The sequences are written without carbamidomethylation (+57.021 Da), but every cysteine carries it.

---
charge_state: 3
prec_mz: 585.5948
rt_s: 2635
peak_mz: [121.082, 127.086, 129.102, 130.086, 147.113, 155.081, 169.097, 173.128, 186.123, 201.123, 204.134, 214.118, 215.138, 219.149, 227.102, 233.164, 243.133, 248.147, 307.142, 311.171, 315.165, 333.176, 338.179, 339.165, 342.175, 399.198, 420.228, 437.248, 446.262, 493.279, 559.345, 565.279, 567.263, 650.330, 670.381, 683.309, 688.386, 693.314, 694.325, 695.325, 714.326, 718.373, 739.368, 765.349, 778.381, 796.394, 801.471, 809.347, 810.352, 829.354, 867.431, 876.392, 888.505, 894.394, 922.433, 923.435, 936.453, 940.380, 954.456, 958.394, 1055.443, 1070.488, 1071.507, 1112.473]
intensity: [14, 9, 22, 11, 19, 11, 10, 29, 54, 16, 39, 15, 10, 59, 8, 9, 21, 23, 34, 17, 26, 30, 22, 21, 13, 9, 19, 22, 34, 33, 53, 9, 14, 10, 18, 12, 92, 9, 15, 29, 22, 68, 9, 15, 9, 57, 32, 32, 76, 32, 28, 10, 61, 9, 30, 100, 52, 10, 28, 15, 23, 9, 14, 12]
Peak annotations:
147.113  y1 +K
307.142  y2 +C
420.228  y3 +I
567.263  y4 +M(+15.99)
714.326  y5 +F
829.354  y6 +D
958.394  y7 +E
1055.443  y8 +P
1112.473  y9 +G
214.118  b2 +NV
342.175  b3 +Q
129.102  y1-H2O
130.086  y1-NH3
650.330  y5-CH4SO
894.394  y7-CH4SO
940.380  y7-H2O
683.309  b7-NH3
186.123  a2
Candidates, best first:
- NVQATEGPEDFM(+15.99)ICK | 0.99
Formula: C73H115N19O27S2
Monoisotopic mass: 1753.7651 Da
Precursor mass error: -1.5 ppm
Backbone bonds with an ion: 11 of 14
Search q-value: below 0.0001
Protein: Heat shock protein Hsp88 (SMACR_01721, A0A8S8ZYJ1)
Residues the ladder does not order: N1-V2, A4-E6

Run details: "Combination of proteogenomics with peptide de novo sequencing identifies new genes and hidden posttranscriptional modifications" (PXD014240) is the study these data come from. The sample material stems from Sordaria macrospora. Experimental condition: strain: R19027 (wild type); genotype: wild type; genome: PRJNA391581; material: mycelium; time: 7 days; medium: BMM liquid medium; method: trypsin digestion, pH 8. The proteins were cleaved with trypsin.